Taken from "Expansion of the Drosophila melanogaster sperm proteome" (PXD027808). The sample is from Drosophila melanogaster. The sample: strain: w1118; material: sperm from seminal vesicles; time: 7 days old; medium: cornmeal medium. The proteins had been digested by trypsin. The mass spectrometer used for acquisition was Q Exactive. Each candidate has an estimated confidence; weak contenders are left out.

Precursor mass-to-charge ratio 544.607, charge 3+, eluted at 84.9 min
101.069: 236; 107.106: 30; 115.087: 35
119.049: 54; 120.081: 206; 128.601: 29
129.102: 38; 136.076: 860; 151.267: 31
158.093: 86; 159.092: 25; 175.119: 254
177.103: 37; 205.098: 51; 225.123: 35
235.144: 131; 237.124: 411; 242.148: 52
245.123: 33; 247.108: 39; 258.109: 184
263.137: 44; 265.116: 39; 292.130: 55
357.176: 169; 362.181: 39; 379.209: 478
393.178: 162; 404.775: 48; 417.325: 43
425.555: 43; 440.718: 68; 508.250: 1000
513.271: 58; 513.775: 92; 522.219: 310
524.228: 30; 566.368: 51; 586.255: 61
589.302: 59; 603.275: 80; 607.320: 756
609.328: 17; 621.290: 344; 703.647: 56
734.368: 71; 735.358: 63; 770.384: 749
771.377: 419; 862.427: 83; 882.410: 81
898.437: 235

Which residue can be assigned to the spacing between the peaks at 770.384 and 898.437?
Observed difference: 128.053. Matching residue: glutamine (Q). Residue mass: 128.059.

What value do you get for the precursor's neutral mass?
1630.799 Da, obtained as 3 × (m/z − 1.00728).

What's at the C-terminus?
R, arginine.

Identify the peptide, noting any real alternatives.
TYQEVIQYVEGFR (0.99)

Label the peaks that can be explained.
175.119,y_1
379.209,y_3
508.250,y_4
607.320,y_5
770.384,y_6
898.437,y_7
265.116,b_2
393.178,b_3
522.219,b_4
621.290,b_5
734.368,b_6
862.427,b_7
158.093,y_1-NH3
362.181,y_3-NH3
589.302,y_5-H2O
440.718,y_7-H2O^2+
247.108,b_2-H2O
603.275,b_5-H2O
237.124,a_2
177.103,int(GF-CO)
205.098,int(GF)
235.144,int(YV-CO)
242.148,int(IQ)
258.109,int(QE)
263.137,int(YV)
292.130,int(YQ)
357.176,int(QEV)
101.069,imm Q
120.081,imm F
136.076,imm Y